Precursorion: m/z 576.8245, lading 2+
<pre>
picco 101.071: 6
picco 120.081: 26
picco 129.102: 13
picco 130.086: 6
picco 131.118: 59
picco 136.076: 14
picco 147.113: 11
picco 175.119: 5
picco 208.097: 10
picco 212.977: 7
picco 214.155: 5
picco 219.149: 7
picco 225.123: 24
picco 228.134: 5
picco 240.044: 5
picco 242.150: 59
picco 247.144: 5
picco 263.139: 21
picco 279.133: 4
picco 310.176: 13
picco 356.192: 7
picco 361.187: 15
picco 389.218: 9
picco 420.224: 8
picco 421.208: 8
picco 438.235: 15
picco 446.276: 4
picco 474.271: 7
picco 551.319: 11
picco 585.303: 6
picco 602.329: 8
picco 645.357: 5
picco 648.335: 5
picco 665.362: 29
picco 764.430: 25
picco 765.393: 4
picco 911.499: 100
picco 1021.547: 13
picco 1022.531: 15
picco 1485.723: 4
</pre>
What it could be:
1. LQFVNLQYK	0.99
Monoisotopic mass: 1151.6339 Da | Precursor mass error: +0.5 ppm | Share of listed intensity explained: 77% | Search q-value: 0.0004 | Observed mass: 1151.634 Da
What each peak is: imm(Q) = 101.071; imm(F) = 120.081; y1-H2O = 129.102; y1-NH3 = 130.086; imm(Y) = 136.076; y1 = 147.113; a2 = 214.155; int(FV-CO) = 219.149; b2-NH3 = 225.123; int(NL) = 228.134; b2 = 242.150; int(FV) = 247.144; y2 = 310.176; int(NLQ) = 356.192; int(FVN) = 361.187; b3 = 389.218; y3-H2O = 420.224; y3-NH3 = 421.208; y3 = 438.235; int(FVNL) = 474.271; y4 = 551.319; b5-NH3 = 585.303; b5 = 602.329; y5-NH3 = 648.335; y5 = 665.362; y6 = 764.430; y7 = 911.499; y8-NH3 = 1022.531

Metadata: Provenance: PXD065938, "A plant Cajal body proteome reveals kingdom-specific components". Species of origin: Nicotiana benthamiana. Experimental condition: material: leaf; extract: streptavidin-enriched biotinylated proteins; treatment: biotin labelling; method: Q Exactive HF, top7; pooled peak list. Digest: trypsin. These are deconvoluted peaks, so an ion of higher charge, the precursor included, can appear at its 1+ m/z.